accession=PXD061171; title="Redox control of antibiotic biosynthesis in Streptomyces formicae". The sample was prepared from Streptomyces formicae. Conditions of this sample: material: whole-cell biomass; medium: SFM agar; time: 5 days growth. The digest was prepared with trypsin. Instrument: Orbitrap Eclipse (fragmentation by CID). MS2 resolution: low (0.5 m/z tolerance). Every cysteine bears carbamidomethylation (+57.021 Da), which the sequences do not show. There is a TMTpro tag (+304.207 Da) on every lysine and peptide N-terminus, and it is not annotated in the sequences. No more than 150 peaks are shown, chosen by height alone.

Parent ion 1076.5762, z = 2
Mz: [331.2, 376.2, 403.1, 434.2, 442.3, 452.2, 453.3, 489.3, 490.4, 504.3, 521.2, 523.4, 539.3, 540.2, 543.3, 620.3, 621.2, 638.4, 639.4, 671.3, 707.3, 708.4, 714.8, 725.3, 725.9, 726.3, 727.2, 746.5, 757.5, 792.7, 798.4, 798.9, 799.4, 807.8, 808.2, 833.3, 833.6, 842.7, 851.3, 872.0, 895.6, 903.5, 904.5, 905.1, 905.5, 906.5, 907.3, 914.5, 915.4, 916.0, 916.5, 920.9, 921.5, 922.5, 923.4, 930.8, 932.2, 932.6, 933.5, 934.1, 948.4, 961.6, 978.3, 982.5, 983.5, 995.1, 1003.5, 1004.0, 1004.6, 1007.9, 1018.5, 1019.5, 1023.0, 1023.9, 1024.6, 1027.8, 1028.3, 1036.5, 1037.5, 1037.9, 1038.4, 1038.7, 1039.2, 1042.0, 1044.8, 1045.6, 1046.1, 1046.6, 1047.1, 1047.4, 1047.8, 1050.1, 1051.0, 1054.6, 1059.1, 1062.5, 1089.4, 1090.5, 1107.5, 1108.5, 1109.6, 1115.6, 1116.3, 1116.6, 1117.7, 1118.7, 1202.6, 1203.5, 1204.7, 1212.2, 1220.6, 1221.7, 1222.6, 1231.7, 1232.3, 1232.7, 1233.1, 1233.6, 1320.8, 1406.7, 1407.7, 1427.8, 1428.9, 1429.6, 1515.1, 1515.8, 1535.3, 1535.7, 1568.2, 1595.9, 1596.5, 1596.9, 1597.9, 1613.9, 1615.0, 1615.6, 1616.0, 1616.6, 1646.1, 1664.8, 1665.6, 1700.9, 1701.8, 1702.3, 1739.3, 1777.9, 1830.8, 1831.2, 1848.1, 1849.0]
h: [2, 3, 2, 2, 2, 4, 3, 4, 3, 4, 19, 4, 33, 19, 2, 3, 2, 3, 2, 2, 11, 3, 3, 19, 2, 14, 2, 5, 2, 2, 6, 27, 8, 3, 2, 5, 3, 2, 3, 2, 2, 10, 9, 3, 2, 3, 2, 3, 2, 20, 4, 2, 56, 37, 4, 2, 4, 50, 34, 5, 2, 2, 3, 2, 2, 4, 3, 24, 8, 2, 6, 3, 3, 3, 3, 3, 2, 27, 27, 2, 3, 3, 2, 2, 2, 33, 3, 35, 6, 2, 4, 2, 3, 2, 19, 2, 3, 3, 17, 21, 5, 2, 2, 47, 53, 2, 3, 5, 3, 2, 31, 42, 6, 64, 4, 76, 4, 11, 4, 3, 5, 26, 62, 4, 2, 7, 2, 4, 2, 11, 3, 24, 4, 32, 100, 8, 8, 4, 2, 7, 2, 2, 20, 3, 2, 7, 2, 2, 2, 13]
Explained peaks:
| m/z | ion |
|---|---|
| 452.2 | y4 |
| 539.3 | y5 |
| 638.4 | y6 |
| 725.3 | y7 |
| 921.5 | y9 |
| 1036.5 | y10 |
| 1107.5 | y11 |
| 1220.6 | y12 |
| 1406.7 | y14 |
| 376.2 | b1 |
| 489.3 | b2 |
| 746.5 | b4 |
| 932.6 | b6 |
| 1045.6 | b7 |
| 1116.6 | b8 |
| 1231.7 | b9 |
| 1427.8 | b11 |
| 1613.9 | b13 |
| 1700.9 | b14 |
| 1848.1 | b15 |
| 434.2 | y4-H2O |
| 521.2 | y5-H2O |
| 707.3 | y7-H2O |
| 903.5 | y9-H2O |
| 1018.5 | y10-H2O |
| 1090.5 | y11-NH3 |
| 1202.6 | y12-H2O |
| 914.5 | b6-H2O |
| 1595.9 | b13-H2O |
| 1596.9 | b13-NH3 |
| 915.4 | b6-H2O M+1 |
| 922.5 | y9 M+1 |
| 933.5 | b6 M+1 |
| 1597.9 | b13-NH3 M+1 |
Proposed sequence: AIEQSVIADPVSVSFGTQ
Confidence: confident
Mass error: -0.3 ppm; Explained intensity: 41%; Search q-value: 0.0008; From protein: Peptidase S8/S53 domain-containing protein (KY5_3092, A0A291Q8I4); Location: 505-522; Organism: Streptomyces formicae; Observed mass: 2151.138 Da; Order not fixed by the main ion series: E3-Q4, S5-V6, P10-V11, G16-Q18